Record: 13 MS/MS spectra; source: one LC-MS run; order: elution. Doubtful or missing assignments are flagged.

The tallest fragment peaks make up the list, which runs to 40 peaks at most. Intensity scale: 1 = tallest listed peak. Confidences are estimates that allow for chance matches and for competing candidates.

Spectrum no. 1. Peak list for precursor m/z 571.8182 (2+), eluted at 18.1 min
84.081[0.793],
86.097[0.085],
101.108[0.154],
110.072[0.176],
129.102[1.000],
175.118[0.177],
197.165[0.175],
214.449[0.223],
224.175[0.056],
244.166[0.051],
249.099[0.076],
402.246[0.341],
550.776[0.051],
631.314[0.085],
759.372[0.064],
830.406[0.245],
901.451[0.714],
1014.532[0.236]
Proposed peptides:
1. KLAAQNN(+0.98)GIGR [good]
Formula: C47H83N17O16 | Precursor neutral mass: 1141.622 Da
Assigned peaks: 84.08 (immonium K-NH3), 86.10 (immonium L/I), 101.11 (a1), 175.12 (y1), 224.18 (b2-H2O), 402.25 (y4), 631.31 (y6), 759.37 (y7), 830.41 (y8), 901.45 (y9), 1014.53 (y10)

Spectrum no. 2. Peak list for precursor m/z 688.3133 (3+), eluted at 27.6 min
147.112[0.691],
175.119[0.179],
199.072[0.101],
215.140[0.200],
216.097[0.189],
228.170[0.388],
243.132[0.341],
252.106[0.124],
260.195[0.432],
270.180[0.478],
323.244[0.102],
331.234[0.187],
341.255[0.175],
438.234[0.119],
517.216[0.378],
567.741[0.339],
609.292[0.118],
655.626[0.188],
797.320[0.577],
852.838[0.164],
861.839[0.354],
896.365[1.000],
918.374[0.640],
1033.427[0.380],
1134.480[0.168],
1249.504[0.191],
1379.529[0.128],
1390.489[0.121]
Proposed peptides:
1. VKLESQEDTHGDDM(+31.99)DALK [good]
Formula: C83H135N23O36S | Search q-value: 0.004 | Precursor neutral mass: 2061.918 Da
Assigned peaks: 147.11 (y1), 215.14 (int(LE-CO)), 216.10 (int(SQ)), 228.17 (b2), 243.13 (int(LE)), 260.20 (y2), 323.24 (b3-H2O), 331.23 (y3), 341.26 (b3), 517.22 (y9++), 567.74 (y10++), 609.29 (y5), 797.32 (y14++), 852.84 (y15-H2O++), 861.84 (y15++), 896.37 (y8), 918.37 (y16++), 1033.43 (y9), 1134.48 (y10), 1249.50 (y11)

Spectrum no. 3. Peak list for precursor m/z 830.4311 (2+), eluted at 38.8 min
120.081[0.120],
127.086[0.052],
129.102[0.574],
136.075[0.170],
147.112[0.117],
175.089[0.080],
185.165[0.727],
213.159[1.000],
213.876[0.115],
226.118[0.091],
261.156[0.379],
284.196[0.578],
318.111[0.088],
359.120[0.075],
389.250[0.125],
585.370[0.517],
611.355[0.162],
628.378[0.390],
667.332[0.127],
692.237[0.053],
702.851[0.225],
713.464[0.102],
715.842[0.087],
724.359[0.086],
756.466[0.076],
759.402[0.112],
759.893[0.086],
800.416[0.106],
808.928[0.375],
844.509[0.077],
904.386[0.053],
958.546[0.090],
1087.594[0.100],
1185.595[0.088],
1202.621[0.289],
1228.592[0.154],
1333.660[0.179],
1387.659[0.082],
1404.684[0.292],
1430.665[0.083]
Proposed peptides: no confident match
Precursor neutral mass: 1658.848 Da

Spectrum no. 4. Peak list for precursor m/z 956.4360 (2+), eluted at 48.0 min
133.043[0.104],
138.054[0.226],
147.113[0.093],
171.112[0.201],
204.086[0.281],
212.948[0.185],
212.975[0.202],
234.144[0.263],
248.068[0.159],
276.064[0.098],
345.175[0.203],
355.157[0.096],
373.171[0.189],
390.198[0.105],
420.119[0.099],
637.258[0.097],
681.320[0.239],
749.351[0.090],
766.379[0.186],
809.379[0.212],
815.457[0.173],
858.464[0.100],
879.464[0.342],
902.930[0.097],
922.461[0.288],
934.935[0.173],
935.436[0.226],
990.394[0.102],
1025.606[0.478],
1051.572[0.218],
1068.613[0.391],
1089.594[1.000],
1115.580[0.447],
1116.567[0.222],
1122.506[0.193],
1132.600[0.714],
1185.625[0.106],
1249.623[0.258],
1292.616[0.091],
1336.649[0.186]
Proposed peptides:
1. LGSDC(+57.02)SC(+57.02)PILQM(+15.99)K(+43.01)ESK [good]
Formula: C76H130N22O29S3 | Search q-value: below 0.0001 | Precursor neutral mass: 1910.857 Da
Assigned peaks: 133.04 (immonium C(cam)), 147.11 (y1), 171.11 (b2), 234.14 (y2), 345.18 (y3-H2O), 355.16 (b4-H2O), 373.17 (b4), 420.12 (int(GSDC(+57.02))), 681.32 (y5), 809.38 (y6), 858.46 (y7-CH4SO), 922.46 (y7), 990.39 (b9), 1115.58 (y9-NH3), 1132.60 (y9), 1292.62 (y10)

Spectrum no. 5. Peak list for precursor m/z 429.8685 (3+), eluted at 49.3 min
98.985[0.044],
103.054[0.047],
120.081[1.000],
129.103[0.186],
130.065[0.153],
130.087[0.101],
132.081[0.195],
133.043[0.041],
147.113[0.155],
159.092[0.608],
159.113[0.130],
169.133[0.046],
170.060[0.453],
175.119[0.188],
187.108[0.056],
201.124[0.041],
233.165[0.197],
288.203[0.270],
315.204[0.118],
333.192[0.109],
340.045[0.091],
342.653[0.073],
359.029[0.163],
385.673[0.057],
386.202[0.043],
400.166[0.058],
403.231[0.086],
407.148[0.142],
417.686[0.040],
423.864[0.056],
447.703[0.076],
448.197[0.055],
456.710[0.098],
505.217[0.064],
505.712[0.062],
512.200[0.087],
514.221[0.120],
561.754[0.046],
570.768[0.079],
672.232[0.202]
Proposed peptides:
1. FIDIDKDDLR + a calcium ion in place of two protons (+37.947 Da) (site open) [good]
Precursor neutral mass: 1286.584 Da
Assigned peaks: 120.08 (immonium F), 175.12 (y1), 233.17 (a2), 288.20 (y2), 385.67 (b6++), 386.20 (y3-NH3), 400.17 (y6++), 403.23 (y3), 423.86 (prec-H2O+++), 447.70 (y7-H2O++), 448.20 (y7-NH3++), 456.71 (y7++), 505.22 (y8-H2O++), 505.71 (y8-NH3++), 514.22 (y8++), 561.75 (y9-H2O++), 570.77 (y9++)

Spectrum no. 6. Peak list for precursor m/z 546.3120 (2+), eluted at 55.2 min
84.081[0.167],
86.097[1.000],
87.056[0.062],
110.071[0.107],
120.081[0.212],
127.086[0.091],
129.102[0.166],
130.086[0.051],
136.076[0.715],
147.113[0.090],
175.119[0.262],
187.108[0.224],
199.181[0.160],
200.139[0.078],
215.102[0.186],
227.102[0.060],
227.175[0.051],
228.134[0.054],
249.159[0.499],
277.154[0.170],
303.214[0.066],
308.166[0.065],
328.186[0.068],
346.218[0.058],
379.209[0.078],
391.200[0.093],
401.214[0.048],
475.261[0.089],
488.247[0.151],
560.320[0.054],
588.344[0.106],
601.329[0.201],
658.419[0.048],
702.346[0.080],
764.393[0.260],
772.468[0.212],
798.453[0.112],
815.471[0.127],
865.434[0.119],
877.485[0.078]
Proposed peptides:
1. YLNLIEK(+43.01)R [good]
Formula: C49H82N14O14 | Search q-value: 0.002 | Precursor neutral mass: 1090.609 Da
Assigned peaks: 86.10 (immonium L/I), 87.06 (immonium N), 136.08 (immonium Y), 175.12 (y1), 199.18 (int(LI-CO)), 200.14 (int(LN-CO)), 227.18 (int(LI)), 228.13 (int(LN)), 249.16 (a2), 277.15 (b2), 346.22 (y2), 391.20 (b3), 475.26 (y3), 588.34 (y4), 798.45 (y6-NH3), 815.47 (y6)

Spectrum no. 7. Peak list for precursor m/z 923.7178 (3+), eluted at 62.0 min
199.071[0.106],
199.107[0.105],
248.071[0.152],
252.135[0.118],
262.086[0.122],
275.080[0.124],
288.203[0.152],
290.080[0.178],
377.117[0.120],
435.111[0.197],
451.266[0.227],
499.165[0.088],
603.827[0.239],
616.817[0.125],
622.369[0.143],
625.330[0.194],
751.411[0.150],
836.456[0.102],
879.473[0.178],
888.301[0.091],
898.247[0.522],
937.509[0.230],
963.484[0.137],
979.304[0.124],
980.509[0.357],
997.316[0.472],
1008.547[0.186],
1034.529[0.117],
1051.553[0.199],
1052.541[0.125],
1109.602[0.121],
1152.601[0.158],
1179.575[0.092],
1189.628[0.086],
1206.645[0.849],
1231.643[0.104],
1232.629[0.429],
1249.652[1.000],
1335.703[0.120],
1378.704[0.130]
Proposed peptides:
1. C(+57.02)GGC(+57.02)C(+57.02)TSDVFSC(+57.02)EPTATQEK(+43.01)YLR [good]
Formula: C111H173N33O42S4 | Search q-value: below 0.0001 | Precursor neutral mass: 2768.132 Da
Assigned peaks: 199.11 (int(PT)), 248.07 (int(SC(+57.02))), 262.09 (int(C(+57.02)T)), 275.08 (b3), 288.20 (y2), 290.08 (int(C(+57.02)E)), 435.11 (b4), 451.27 (y3), 616.82 (y10-NH3++), 622.37 (y4), 625.33 (y10++), 751.41 (y5), 879.47 (y6), 898.25 (b8), 963.48 (y7-NH3), 979.30 (b9-H2O), 980.51 (y7), 997.32 (b9), 1034.53 (y8-NH3), 1051.55 (y8), 1152.60 (y9), 1231.64 (y10-H2O), 1232.63 (y10-NH3), 1249.65 (y10), 1378.70 (y11)

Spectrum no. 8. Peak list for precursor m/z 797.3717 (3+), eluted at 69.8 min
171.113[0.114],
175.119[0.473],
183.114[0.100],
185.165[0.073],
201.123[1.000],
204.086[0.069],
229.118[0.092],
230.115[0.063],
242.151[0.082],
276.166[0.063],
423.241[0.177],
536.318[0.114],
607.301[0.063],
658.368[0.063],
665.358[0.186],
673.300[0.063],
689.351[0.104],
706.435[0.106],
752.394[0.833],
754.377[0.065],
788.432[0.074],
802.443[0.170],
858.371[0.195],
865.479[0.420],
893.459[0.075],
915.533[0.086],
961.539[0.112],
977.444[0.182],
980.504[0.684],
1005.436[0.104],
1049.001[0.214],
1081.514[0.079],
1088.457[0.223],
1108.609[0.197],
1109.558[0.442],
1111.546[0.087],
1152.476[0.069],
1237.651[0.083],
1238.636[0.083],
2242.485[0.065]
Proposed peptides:
1. DLNDERDFM(+15.99)KEDISELFTR selected as M+1 [firm]
Formula: C101H157N27O38S | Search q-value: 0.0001 | Precursor neutral mass: 2389.093 Da (M+1 peak)
Assigned peaks: 175.12 (y1), 201.12 (a2), 229.12 (b2), 276.17 (y2), 423.24 (y3), 536.32 (y4), 665.36 (y5), 752.39 (y6), 858.37 (b7), 865.48 (y7), 980.50 (y8), 1005.44 (b8), 1109.56 (y9), 1152.48 (b9), 1237.65 (y10)

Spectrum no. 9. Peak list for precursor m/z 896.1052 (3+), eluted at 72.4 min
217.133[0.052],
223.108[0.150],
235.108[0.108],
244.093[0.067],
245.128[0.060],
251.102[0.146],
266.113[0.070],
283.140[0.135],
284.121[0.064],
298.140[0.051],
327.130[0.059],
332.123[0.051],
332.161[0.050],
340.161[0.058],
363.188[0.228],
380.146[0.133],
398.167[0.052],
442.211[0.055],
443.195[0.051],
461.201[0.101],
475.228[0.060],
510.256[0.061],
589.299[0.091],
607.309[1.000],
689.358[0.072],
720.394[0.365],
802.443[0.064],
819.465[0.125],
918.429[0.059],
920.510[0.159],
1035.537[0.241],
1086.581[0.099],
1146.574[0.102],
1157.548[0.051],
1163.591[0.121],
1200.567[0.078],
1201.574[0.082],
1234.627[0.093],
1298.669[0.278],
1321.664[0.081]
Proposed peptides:
1. EK(+43.01)GFNKENIDFSAQDTVLPFSEK [tentative]
Precursor neutral mass: 2685.294 Da
Assigned peaks: 217.13 (int(PF-CO)), 235.11 (int(FS)), 244.09 (int(EN)), 245.13 (int(PF)), 283.14 (b2-H2O), 284.12 (b2-NH3), 332.16 (int(PFS)), 340.16 (b3-H2O), 363.19 (y3), 461.20 (int(PFSE)), 510.26 (y4), 589.30 (y5-H2O), 607.31 (y5), 720.39 (y6), 802.44 (y7-NH3), 819.47 (y7), 920.51 (y8), 1035.54 (y9), 1146.57 (y10-NH3), 1163.59 (y10), 1200.57 (b10-H2O), 1201.57 (b10-H2O isotope), 1234.63 (y11), 1321.66 (y12)

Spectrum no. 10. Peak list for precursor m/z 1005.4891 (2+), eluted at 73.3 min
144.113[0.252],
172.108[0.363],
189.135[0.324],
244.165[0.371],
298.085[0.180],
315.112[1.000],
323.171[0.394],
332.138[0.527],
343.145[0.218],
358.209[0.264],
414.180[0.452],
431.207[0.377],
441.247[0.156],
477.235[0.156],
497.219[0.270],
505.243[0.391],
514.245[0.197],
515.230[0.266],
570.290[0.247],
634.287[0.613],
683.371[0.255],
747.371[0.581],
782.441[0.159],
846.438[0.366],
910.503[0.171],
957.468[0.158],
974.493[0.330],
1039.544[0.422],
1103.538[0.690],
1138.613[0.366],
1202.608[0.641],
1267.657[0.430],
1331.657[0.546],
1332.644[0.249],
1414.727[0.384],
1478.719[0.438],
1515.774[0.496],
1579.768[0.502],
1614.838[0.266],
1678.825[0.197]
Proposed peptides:
1. (+43.01)-KC(+57.02)VTFEVEQVIEM(+15.99)NPK [tentative]
2. K(+43.01)C(+57.02)VTFEVEQVIEM(+15.99)NPK [speculative]
Precursor neutral mass: 2008.964 Da
Assigned peaks for the leading candidate: 144.11 (a1), 172.11 (b1), 244.17 (y2), 315.11 (b2-NH3), 332.14 (b2), 358.21 (y3), 414.18 (b3-NH3), 431.21 (b3), 441.25 (y4-CH4SO), 477.24 (int(VTFE)), 505.24 (y4), 514.25 (b4-H2O), 515.23 (b4-NH3), 570.29 (y5-CH4SO), 634.29 (y5), 683.37 (y6-CH4SO), 747.37 (y6), 782.44 (y7-CH4SO), 846.44 (y7), 910.50 (y8-CH4SO), 957.47 (y8-NH3), 974.49 (y8), 1039.54 (y9-CH4SO), 1103.54 (y9), 1138.61 (y10-CH4SO), 1202.61 (y10), 1267.66 (y11-CH4SO), 1331.66 (y11), 1414.73 (y12-CH4SO), 1478.72 (y12), 1515.77 (y13-CH4SO), 1579.77 (y13), 1614.84 (y14-CH4SO), 1678.83 (y14)

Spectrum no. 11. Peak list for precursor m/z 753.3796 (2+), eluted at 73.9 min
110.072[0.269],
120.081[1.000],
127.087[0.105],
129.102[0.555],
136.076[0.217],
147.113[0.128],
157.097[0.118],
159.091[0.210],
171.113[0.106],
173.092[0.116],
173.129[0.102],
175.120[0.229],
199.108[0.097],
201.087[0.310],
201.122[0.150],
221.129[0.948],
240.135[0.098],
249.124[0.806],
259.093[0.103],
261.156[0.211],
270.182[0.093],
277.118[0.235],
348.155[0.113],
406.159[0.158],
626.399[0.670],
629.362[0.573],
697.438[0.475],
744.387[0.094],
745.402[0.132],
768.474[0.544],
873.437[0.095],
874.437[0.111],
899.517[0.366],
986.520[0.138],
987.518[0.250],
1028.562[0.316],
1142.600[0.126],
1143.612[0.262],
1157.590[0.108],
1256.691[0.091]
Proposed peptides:
1. AEFEEMAAPLLQR selected as M+1 [firm]
Formula: C66H105N17O21S | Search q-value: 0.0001 | Precursor neutral mass: 1504.745 Da (M+1 peak)
Assigned peaks: 120.08 (immonium F), 173.09 (a2), 175.12 (y1), 201.09 (b2), 240.14 (int(AAP)), 348.16 (b3), 406.16 (int(EFE)), 626.40 (y5), 697.44 (y6), 768.47 (y7), 899.52 (y8), 1028.56 (y9), 1157.59 (y10)

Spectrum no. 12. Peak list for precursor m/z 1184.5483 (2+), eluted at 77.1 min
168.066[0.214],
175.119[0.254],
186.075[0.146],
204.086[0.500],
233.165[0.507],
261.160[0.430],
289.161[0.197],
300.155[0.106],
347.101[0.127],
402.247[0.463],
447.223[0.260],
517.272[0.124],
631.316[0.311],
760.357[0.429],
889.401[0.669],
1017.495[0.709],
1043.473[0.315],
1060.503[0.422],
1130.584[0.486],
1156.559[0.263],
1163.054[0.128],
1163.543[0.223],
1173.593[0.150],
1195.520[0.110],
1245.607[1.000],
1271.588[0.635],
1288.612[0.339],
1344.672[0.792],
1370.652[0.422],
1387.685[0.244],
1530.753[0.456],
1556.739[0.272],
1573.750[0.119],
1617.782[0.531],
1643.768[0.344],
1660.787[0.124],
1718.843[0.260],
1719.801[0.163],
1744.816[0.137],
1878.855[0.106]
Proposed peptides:
1. FLADC(+57.02)TSWVDIK(+43.01)EENDLNR [good]
Formula: C101H154N28O36S | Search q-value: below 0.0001 | Precursor neutral mass: 2367.082 Da
Assigned peaks: 175.12 (y1), 233.17 (a2), 261.16 (b2), 289.16 (y2), 300.16 (int(LAD)), 347.10 (int(ADC(+57.02))), 402.25 (y3), 447.22 (b4), 517.27 (y4), 631.32 (y5), 760.36 (y6), 889.40 (y7), 1043.47 (y8-NH3), 1060.50 (y8), 1156.56 (y9-NH3), 1173.59 (y9), 1195.52 (b10), 1271.59 (y10-NH3), 1288.61 (y10), 1370.65 (y11-NH3), 1387.69 (y11), 1556.74 (y12-NH3), 1573.75 (y12), 1643.77 (y13-NH3), 1660.79 (y13), 1744.82 (y14-NH3)

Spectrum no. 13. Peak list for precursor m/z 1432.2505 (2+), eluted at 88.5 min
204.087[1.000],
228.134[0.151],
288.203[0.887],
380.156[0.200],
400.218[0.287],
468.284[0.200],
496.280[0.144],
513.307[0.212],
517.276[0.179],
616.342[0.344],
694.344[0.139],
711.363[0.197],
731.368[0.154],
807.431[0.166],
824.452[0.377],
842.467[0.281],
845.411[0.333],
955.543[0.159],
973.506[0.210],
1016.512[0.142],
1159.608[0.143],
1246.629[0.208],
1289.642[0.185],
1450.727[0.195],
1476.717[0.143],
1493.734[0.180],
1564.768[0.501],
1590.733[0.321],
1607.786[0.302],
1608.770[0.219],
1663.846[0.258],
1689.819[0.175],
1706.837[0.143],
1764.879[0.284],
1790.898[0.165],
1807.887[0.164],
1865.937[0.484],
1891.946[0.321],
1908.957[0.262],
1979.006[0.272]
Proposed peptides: none found
Precursor neutral mass: 2862.486 Da

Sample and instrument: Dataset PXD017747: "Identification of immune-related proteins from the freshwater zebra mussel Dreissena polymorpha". Sampled organism(s): Dreissena polymorpha. The protease here was trypsin. Data acquired on Q Exactive HF.